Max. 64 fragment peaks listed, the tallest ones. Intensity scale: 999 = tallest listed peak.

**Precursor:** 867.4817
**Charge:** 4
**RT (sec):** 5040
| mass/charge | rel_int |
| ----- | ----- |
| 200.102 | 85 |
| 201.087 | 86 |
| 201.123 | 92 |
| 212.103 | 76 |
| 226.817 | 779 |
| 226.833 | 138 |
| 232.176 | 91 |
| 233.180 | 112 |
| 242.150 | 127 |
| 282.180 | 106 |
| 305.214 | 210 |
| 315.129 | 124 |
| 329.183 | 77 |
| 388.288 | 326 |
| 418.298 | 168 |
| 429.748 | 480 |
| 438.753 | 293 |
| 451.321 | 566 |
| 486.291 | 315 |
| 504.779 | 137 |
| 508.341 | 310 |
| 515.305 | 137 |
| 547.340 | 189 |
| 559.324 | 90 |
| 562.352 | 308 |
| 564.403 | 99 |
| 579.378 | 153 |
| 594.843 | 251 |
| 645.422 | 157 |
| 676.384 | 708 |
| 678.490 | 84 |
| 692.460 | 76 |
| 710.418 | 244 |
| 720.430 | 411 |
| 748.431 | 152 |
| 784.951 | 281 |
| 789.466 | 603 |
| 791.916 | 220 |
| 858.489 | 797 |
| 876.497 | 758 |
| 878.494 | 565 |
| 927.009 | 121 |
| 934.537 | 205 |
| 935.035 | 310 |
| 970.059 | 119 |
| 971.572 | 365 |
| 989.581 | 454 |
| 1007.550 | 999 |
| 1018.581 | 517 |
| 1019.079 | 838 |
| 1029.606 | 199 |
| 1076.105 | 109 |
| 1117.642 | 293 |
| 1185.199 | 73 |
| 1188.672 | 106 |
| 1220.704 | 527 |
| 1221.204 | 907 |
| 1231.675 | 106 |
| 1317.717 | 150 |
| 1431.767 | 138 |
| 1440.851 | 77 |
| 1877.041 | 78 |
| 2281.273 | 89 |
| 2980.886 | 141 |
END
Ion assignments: 200.102 (int. QA), 201.087 (int. AE), 201.123 (int. IS), 212.103 (int. NP), 242.150 (int. IQ), 282.180 (int. PAI), 305.214 (cleaved tag), 315.129 (int. AEN), 329.183 (int. SIQ), 418.298 (b1), 451.321 (y1), 547.340 (b2), 562.352 (y2-NH3), 579.378 (y2), 676.384 (b3), 710.418 (y3), 720.430 (y7^2), 748.431 (int. WEK(tmtpro)), 784.951 (y8^2), 789.466 (b4), 858.489 (b5-H2O), 876.497 (b5), 934.537 (y10^2), 935.035 (y10^2 iso1), 970.059 (y11^2), 971.572 (b6-H2O), 989.581 (b6), 1007.550 (y6), 1018.581 (y12^2), 1019.079 (y12^2 iso1), 1029.606 (int. PAIWEK(tmtpro)), 1117.642 (b7), 1188.672 (b8), 1317.717 (b9), 1431.767 (b10)
Top candidate: (tmtpro)-LEEISIQAENPAIWEK(tmtpro)PAEMQK(tmtpro), probability 99%
Mods: a TMTpro tag on the N-terminus, a TMTpro tag on K16 and a TMTpro tag on K22
Molecular formula: C137[13C]21H255N31[15N]6O46S
Monoisotopic mass: 3465.8999 Da
Explained intensity: 62%
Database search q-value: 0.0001
Measured neutral mass: 3465.898 Da

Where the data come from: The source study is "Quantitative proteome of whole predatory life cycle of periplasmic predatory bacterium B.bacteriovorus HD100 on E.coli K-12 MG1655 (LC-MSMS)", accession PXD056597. This sample is of Bdellovibrio bacteriovorus HD100 origin. Recorded for this sample: strain: HD100 and K-12 MG1655; material: cell pellet; genotype: wild type; medium: Ca/HEPES buffer. Proteins were digested with trypsin. The mass spectrometer used for acquisition was Orbitrap Fusion Lumos.